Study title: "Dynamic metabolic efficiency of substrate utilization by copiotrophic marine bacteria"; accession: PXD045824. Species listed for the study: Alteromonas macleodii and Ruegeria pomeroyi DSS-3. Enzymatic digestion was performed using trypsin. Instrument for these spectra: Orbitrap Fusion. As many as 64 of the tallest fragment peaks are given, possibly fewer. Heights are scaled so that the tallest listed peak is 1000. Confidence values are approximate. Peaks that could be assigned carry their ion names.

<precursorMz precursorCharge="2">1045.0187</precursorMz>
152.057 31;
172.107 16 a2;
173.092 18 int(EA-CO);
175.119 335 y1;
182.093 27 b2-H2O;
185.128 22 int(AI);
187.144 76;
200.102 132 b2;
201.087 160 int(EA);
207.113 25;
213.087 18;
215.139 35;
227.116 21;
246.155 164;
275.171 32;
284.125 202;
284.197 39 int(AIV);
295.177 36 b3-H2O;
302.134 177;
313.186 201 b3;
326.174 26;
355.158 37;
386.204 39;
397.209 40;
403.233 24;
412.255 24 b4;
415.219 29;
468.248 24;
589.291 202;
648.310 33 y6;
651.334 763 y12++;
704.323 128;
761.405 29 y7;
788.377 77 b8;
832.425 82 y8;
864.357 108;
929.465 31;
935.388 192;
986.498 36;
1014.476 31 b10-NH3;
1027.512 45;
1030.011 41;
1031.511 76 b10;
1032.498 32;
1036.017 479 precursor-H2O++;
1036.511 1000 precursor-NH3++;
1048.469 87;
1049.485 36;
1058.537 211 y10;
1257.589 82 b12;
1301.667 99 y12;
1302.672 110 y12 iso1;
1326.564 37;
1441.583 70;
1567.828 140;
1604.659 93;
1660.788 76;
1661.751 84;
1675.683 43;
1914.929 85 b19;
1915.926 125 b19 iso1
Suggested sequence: QAIVSSSDSRPEALAAMAER
How sure: fairly confident, 90%
Modified residues: none | Chemical formula: C85H145N27O32S | Theoretical neutral mass: 2088.0270 Da | Share of listed intensity explained: 63% | Cleavages seen: 9 of 19 | From protein: PmbA (SPO3442, Q5LMX0) | Protein positions: 84-103 | Precursor neutral mass: 2088.023 Da | Residues whose order the peaks leave open: Q1-A2, S5-D8, S9-R10, P11-E12, A15-E19